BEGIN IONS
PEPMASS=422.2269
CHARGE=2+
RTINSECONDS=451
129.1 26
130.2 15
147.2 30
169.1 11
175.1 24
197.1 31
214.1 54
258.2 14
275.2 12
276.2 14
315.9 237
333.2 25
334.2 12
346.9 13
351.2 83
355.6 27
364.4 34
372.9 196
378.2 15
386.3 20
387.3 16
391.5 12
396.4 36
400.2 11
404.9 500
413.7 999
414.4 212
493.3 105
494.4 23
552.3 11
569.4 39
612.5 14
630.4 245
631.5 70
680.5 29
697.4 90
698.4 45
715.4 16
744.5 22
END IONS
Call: VNHAFQK (prob. 0.95)
Mass error: -0.8 ppm | Matched intensity: 40% | Precursor neutral mass: 842.439 Da
Interpreted peaks: 129.1 = y1-H2O | 147.2 = y1 | 197.1 = b2-NH3 | 214.1 = b2 | 315.9 = y5++ | 333.2 = b3-H2O | 351.2 = b3 | 372.9 = y6++ | 493.3 = y4 | 494.4 = y4 iso1 | 569.4 = b5 | 630.4 = y5 | 631.5 = y5 iso1 | 680.5 = b6-NH3 | 697.4 = b6 | 698.4 = b6 iso1 | 744.5 = y6

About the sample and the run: Sample organism: Bacteroides thetaiotaomicron. Conditions of this sample: strain: 3731. The peptides come from proteins digested with trypsin. Fragmentation by CID; spectra measured on LTQ Orbitrap Classic. Expect fragment mass errors of up to 0.5 m/z.